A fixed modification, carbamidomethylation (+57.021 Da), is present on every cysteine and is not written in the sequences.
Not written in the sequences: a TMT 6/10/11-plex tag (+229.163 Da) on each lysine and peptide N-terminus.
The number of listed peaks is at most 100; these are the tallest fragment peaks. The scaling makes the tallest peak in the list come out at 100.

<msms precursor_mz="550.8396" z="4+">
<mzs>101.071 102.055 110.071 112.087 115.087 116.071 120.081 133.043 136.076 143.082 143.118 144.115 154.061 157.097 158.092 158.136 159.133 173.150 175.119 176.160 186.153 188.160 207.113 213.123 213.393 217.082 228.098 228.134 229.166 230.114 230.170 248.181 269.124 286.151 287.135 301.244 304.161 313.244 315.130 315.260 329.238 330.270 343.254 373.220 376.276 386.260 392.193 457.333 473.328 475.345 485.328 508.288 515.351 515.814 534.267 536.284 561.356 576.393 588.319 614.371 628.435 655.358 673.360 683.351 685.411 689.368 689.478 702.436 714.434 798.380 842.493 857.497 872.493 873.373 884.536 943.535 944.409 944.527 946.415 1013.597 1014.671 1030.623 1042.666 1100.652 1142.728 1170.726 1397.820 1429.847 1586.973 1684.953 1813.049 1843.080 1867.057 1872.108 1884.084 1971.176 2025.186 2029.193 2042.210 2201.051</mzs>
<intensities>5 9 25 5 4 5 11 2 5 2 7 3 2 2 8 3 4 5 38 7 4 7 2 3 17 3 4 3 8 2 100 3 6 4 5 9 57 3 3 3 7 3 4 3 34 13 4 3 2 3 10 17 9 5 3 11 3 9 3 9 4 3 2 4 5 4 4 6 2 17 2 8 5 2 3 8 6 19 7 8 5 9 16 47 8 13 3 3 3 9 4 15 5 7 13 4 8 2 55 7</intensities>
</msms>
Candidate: VGVEAKQP(ox)NSAIRK (leaning, 70%)
Neutral mass: 2199.329 Da
Peak assignments: 101.071: imm Q | 102.055: imm E | 112.087: imm R-NH3 | 230.170: intact tag | 301.244: a1 | 329.238: b1 | 376.276: y1 | 386.260: b2 | 457.333: a3 | 485.328: b3 | 515.351: y2-NH3 | 515.814: y7++ | 614.371: b4 | 628.435: y3-NH3 | 685.411: b5 | 1013.597: y7-NH3 | 1014.671: a6 | 1030.623: y7 | 1042.666: b6 | 1142.728: a7 | 1170.726: b7 | 1397.820: b9 | 1586.973: y10 | 1872.108: y13

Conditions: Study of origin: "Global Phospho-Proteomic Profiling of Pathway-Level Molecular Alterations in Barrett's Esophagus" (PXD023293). The sample originates from Homo sapiens. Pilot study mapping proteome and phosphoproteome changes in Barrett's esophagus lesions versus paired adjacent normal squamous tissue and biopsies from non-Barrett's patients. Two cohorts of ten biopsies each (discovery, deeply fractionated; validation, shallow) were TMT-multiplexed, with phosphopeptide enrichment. Experimental condition: material: esophageal biopsy; multiplexed: Barrett's esophagus, paired adjacent normal and non-Barrett's control biopsies. Proteins were proteolysed with trypsin. The mass spectrometer used for acquisition was Q Exactive HF-X. Processing: isotope clusters collapsed and converted to charge 1; other peaks left as measured.